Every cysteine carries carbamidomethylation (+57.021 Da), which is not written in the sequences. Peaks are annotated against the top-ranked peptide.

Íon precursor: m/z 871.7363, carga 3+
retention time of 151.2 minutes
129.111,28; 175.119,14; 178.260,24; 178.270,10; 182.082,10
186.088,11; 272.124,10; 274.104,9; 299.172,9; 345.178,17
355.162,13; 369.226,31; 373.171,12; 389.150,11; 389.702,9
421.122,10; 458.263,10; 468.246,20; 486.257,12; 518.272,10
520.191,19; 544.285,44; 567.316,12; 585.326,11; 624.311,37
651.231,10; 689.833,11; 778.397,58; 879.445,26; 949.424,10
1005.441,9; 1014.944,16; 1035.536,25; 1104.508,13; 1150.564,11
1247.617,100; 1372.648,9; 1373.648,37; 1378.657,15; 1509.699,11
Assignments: {"y1 +R": 175.119, "y5": 544.285, "y7 +PH": 778.397, "y7^2": 389.702, "y8 +T": 879.445, "y10 +GV": 1035.536, "y10^2": 518.272, "y11 +D": 1150.564, "y12 +P": 1247.617, "y12^2": 624.311, "y13 +M": 1378.657, "y13^2": 689.833, "y14 +M": 1509.699, "y17^2 +CEV": 949.424, "y18^2 +M": 1014.944, "b3 +TN[Deamidated]G": 274.104, "b4 +V": 373.171, "b5 +L": 486.257, "b6 +V": 585.326, "b9 +MCE": 1005.441, "b10 +V": 1104.508, "b4-H2O": 355.162, "b5-H2O": 468.246, "b6-H2O": 567.316, "a4": 345.178, "a5": 458.263, "NA internal": 186.088, "N[Deamidated]GV internal": 272.124, "CEV internal": 389.150, "MCE internal": 421.122, "VMCE internal": 520.191}
Possible sequences:
1) TN[Deamidated]GVLVMCEVMMPDGVTPHPSNAR - 0.95
PTMs: deamidation on N2; Formula: C108H177N31O36S4; Monoisotopic mass: 2612.1855 Da; Mass error: +0.6 ppm; Matched intensity: 78%; Cleavages seen: 15 of 23; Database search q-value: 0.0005; Organism: Rhizobium etli; Precursor neutral mass: 2612.187 Da; Order not shown by the fragments: T1-G3, C8-E9, G15-V16, P18-H19, P20-A23

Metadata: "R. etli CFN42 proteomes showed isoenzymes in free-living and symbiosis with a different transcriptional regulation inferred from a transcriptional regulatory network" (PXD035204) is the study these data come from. Species: Rhizobium etli CFN 42. Sample conditions: strain: CFN42; material: free-living cells; setting: free-living culture; time: 6 h growth; medium: minimal medium with ammonium chloride and succinate. For digestion, trypsin was used. Tandem mass spectra were obtained on LTQ by means of HCD fragmentation.